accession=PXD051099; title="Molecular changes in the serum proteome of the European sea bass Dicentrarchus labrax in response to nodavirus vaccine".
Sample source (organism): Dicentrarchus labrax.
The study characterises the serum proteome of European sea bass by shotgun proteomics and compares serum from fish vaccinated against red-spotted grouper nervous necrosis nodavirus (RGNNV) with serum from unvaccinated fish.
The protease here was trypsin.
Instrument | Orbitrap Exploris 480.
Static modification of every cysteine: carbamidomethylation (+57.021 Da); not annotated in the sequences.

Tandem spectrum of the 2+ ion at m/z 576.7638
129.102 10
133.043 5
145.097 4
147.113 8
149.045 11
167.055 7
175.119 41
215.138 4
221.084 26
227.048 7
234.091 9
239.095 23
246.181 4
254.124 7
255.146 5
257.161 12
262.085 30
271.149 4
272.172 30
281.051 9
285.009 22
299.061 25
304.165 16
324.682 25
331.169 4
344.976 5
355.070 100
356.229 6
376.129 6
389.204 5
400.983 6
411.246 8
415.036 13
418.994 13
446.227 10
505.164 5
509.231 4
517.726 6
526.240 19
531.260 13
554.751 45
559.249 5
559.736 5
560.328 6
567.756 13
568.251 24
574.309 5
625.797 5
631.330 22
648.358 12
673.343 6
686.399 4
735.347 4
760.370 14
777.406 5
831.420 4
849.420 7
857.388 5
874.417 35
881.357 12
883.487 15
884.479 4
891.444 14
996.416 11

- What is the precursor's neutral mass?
  With 1.00728 as the proton mass, (m/z − 1.00728) × 2 = 1151.513 Da.

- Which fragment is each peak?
  175.119	y1 +R
272.172	y2 +P
648.358	y5 +GYR
324.682	y5++
777.406	y6 +E
389.204	y6++
891.444	y7 +N
446.227	y7++
526.240	y8++ +C
262.085	b2 +TC
376.129	b3 +N
881.357	b7
255.146	y2-NH3
411.246	y3-NH3
574.309	y4-NH3
631.330	y5-NH3
760.370	y6-NH3
874.417	y7-NH3
517.726	y8-NH3++
234.091	a2
567.756	p-H2O++
568.251	p-NH3++
133.043	immonium C(cam)

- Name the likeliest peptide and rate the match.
  TCNEGYRPR
Match probability: 0.99
Close rivals: nothing close

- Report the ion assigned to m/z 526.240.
  m/z 526.240 corresponds to y8++, i.e. the last 8 residues (CNEGYRPR), charge 2+.

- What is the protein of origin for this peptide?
  Sushi domain-containing protein (A0A8C4NNZ1), residues 642 to 650.

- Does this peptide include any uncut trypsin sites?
  None.

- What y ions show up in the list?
  y1, y2, y5, y6, y7 and y8.